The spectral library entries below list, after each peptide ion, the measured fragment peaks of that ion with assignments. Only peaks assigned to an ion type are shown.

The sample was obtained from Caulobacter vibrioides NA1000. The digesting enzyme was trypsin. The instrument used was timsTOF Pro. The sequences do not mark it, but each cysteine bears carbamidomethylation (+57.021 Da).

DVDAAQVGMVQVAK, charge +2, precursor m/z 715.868
312.123  66 (b3-H2O) / 444.206  82 (a5) / 445.271  85 (y4) / 472.202  411 (b5) / 544.342  142 (y5) / 600.257  416 (b6) / 699.329  333 (b7) / 707.356  106 (parent-NH3²⁺) /
732.408  999 (y7) / 831.475  485 (y8) / 959.535  661 (y9) / 1030.569  134 (y10) / 1216.627  300 (y12)
Conf.: 99%

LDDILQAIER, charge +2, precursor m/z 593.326
344.142  430 (b3) / 417.246  85 (y3) / 457.230  193 (b4) / 488.283  441 (y4) / 616.335  610 (y5) / 729.426  999 (y6) / 842.508  228 (y7) / 957.538  500 (y8) /
1072.563  178 (y9)
Conf.: 99%